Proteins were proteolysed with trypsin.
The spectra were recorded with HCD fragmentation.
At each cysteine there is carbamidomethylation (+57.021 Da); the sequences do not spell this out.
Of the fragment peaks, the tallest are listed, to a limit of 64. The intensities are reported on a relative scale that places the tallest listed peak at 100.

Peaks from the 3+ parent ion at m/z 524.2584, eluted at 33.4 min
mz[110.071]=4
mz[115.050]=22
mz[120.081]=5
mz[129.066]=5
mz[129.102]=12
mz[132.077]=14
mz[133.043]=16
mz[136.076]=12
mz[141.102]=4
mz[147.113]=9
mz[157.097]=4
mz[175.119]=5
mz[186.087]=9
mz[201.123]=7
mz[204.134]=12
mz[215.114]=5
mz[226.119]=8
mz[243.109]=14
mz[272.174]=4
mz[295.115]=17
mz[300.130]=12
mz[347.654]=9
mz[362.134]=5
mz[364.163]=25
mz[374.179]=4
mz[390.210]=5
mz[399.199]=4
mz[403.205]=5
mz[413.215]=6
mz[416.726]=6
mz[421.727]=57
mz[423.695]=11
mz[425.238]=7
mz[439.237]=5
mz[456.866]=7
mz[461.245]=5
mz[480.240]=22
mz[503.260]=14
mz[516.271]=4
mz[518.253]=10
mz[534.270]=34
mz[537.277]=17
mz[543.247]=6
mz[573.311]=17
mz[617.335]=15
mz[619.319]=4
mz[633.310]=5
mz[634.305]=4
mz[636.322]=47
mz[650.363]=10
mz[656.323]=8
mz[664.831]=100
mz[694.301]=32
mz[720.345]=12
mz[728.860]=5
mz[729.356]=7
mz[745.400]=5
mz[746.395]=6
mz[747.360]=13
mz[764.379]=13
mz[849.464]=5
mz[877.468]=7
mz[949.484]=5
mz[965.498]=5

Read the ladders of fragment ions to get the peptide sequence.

The precursor appears at m/z 524.2584 with charge 3+; its neutral mass is 1569.753 Da.

y ions: C-terminus first, starting mass water plus a proton (19.018):
y1 147.113: +128.095 = K
y2 204.134: +57.021 = G
y3 364.163: +160.029 = C(+57.02)
y5 534.270: +170.107 = possibly A + V, or G + L/I
y6 694.301: +160.031 = C(+57.02)
Intact peptide (MH+) less the final y ion: 876.46 = a gap (residues unknown)

Series: b; read from: N-terminus; start: a proton (1.007):
b ion 115.050: +114.043 = possibly N, or G + G
b ion 243.109: +128.059 = Q
b ion 300.130: +57.021 = G
b ion 764.379: +464.249 = a gap (residues unknown)
b ion 877.468: +113.089 = L/I

Partial sequence: [114.043]QG[464.249]LC[170.107]CGK. L stands for leucine or isoleucine, which have the same mass.

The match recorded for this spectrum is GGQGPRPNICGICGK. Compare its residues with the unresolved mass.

114.043: GG, 114.043 by calculation
464.249: PRPN, 464.250 by calculation
170.107: GI, 170.106 by calculation
Whole peptide: calculated 1569.750 Da, measured 1569.753.

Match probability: 99%
Peak assignments:
m/z 147.11: y1
m/z 204.13: y2
m/z 364.16: y3
m/z 534.27: y5
m/z 694.30: y6
m/z 347.65: y6++
m/z 636.32: y11++
m/z 664.83: y12++
m/z 728.86: y13++
m/z 115.05: b2
m/z 243.11: b3
m/z 300.13: b4
m/z 764.38: b8
m/z 877.47: b9
m/z 439.24: b9++
m/z 129.10: y1-H2O
m/z 656.32: y12-NH3++
m/z 720.35: y13-NH3++
m/z 633.31: b7-NH3
m/z 747.36: b8-NH3
m/z 374.18: b8-NH3++
m/z 215.11: a3
m/z 849.46: a9
m/z 518.25: p-H2O+++
m/z 186.09: int(GQ)
m/z 133.04: imm C(cam)
m/z 729.36: y13++ iso1